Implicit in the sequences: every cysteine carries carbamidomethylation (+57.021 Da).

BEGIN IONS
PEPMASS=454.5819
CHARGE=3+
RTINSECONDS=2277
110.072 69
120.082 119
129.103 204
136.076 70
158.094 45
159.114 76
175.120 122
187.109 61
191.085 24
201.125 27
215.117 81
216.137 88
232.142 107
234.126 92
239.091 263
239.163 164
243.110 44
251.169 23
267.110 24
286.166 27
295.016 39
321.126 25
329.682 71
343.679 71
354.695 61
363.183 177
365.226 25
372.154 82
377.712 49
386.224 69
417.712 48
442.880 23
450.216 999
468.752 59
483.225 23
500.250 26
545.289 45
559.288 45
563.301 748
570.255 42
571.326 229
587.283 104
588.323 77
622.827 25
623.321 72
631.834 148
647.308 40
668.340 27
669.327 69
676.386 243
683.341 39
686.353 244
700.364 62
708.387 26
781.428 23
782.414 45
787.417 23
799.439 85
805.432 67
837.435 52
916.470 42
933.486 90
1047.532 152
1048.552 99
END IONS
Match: VSKNQELLSMGR (very strong)
Formula: C56H100N18O19S
Precursor error: +7.8 ppm
Intensity explained: 65%
Bond coverage: 11 of 11
Source protein: Nephrocystin-3 (NPHP3, Q7Z494)
Organism: Homo sapiens
Stretches of unproven order: none
Assignments:
158.094  y1-NH3
159.114  a2
175.120  y1
187.109  b2
201.125  internal LS
215.117  y2-NH3
216.137  internal SK
232.142  y2
243.110  internal NQ
343.679  b6++
363.183  y3
372.154  internal NQE
450.216  y4
500.250  internal KNQE
545.289  y5-H2O
563.301  y5
588.323  y10++
622.827  y11-H2O++
623.321  y11-NH3++
631.834  y11++
668.340  b6-H2O
669.327  b6-NH3
676.386  y6
686.353  b6
781.428  b7-H2O
782.414  b7-NH3
787.417  y7-H2O
799.439  b7
805.432  y7
916.470  y8-NH3
933.486  y8
1047.532  y9

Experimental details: The sample under study is from Homo sapiens. Proteins were cut into peptides with trypsin. The fragmentation method was HCD.